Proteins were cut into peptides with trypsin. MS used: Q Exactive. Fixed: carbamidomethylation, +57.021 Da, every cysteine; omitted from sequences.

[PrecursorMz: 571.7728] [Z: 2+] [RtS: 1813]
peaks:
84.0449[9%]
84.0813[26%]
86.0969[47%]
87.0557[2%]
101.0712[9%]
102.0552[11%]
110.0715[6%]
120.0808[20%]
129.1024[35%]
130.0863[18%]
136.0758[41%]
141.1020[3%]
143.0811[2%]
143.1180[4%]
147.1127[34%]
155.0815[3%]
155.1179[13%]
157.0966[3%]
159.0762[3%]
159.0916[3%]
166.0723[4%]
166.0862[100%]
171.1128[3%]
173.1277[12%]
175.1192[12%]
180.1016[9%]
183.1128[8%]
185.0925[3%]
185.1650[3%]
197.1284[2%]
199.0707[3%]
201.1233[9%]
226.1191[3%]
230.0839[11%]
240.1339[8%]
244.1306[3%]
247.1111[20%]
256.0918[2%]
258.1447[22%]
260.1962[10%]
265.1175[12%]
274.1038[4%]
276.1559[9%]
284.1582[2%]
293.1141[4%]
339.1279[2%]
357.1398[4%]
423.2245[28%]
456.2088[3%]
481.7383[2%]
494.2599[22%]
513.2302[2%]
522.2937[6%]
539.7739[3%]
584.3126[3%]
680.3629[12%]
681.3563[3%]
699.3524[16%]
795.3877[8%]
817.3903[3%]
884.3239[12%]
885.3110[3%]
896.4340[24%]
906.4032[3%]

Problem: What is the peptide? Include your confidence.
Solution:
* VM(ox)TDGTVFEK (confidence 99%)

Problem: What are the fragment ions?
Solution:
* 84.0449 = imm E-H2O
* 84.0813 = imm K-NH3
* 102.0552 = imm E
* 120.0808 = imm F
* 129.1024 = y1-H2O+
* 130.0863 = y1-NH3+
* 147.1127 = y1+
* 183.1128 = b2-CH4SO+
* 247.1111 = b2+
* 256.0918 = TDG-H2O internal
* 258.1447 = y2-H2O+
* 274.1038 = TDG internal
* 276.1559 = y2+
* 284.1582 = b3-CH4SO+
* 423.2245 = y3+
* 456.2088 = b5-CH4SO+
* 513.2302 = y9-H2O++
* 522.2937 = y4+
* 539.7739 = prec-CH4SO++
* 680.3629 = y6+
* 795.3877 = y7+
* 896.4340 = y8+

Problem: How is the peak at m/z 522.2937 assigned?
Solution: The identity of the m/z 522.2937 peak is y4+: the last 4 residues (VFEK), charge 1+.

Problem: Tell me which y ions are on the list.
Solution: y1, y2, y3, y4, y6, y7 and y8.